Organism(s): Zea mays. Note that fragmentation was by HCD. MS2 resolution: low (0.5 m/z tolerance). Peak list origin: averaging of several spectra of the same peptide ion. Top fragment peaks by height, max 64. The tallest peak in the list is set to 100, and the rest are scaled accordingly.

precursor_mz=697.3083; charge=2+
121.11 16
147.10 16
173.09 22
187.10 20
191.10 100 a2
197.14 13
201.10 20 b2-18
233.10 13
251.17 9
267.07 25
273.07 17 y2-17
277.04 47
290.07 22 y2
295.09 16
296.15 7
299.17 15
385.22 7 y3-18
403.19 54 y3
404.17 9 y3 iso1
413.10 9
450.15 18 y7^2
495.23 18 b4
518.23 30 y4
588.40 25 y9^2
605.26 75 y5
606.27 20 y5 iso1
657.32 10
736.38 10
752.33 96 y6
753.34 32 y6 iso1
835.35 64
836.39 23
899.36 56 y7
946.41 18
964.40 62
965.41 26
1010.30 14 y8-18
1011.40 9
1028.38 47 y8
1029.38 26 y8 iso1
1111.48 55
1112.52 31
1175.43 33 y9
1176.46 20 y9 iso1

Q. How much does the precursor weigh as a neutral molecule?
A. Neutral mass: 1392.602 Da; formula: (m/z − 1.00728) × 2.

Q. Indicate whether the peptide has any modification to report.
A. Yes, oxidation on M5.

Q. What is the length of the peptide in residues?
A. 11 residues.

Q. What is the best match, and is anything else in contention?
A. AFFEM[Oxidation]FSDIDR (0.99)

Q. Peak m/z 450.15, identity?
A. Assignment for m/z 450.15: y7^2, i.e. the last 7 residues (MFSDIDR), charge 2+.

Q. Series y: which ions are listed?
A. y2, y3, y4, y5, y6, y7, y8 and y9.

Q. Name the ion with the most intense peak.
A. You are looking at a2 at m/z 191.10, which corresponds to the first 2 residues (AF), charge 1+, minus CO.

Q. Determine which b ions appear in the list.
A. b4.